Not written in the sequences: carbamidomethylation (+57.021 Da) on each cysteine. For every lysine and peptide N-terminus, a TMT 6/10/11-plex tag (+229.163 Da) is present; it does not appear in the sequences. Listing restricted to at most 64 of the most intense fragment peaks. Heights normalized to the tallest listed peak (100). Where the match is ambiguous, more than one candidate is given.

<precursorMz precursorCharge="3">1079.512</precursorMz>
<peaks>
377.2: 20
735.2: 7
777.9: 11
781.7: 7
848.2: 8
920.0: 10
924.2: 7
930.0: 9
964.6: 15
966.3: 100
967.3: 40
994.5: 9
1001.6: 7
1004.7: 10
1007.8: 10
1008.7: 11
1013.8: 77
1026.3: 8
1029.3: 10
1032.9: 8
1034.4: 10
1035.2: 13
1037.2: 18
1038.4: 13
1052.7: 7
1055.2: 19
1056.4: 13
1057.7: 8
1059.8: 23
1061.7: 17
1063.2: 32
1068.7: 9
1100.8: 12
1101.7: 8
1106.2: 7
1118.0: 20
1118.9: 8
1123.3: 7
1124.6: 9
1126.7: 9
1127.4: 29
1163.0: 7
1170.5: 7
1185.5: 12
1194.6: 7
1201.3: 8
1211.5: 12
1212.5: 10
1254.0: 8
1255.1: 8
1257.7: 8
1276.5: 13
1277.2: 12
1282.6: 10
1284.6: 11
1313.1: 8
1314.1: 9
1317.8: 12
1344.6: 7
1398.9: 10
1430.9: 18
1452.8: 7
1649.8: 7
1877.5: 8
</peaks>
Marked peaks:
y7	966.3
y8	1037.2
y9	1124.6
y10	1211.5
y11	1282.6
y14^2	777.9
b1	377.2
b16^2	1013.8
b18^2	1100.8
y10-17	1194.6
b16-98^2	964.6
b17-98^2 or y18-98^2	1007.8
y23-98^2 or b22-18^2	1284.6
y25^2 or b25^2	1430.9
y7+i	967.3
y10+i	1212.5
Likeliest peptide: FPPPQELSQDS[Phospho]FGSQASSAPSMTSSK, toss-up, 45%; or FPPPQELS[Phospho]QDSFGSQASSAPSMTSSK, long shot, 25%; or FPPPQELSQDSFGS[Phospho]QASSAPSMTSSK, long shot, 20%
The fragments leave the site open.
Source protein: AT-rich interactive domain-containing protein 1A (ARID1A, O14497)
Location: 597-622
Organism: Homo sapiens
Precursor neutral mass: 3235.514 Da

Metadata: Sample source (organism): Homo sapiens. Recorded for this sample: strain: HEK293T; material: cells; extract: phosphopeptide enrichment (Fe-NTA); fraction: 1. Peptides were generated by digestion with trypsin. Note that the data were acquired on Orbitrap Fusion Lumos with CID fragmentation. Fragment masses are of low resolution, good to about 0.5 m/z.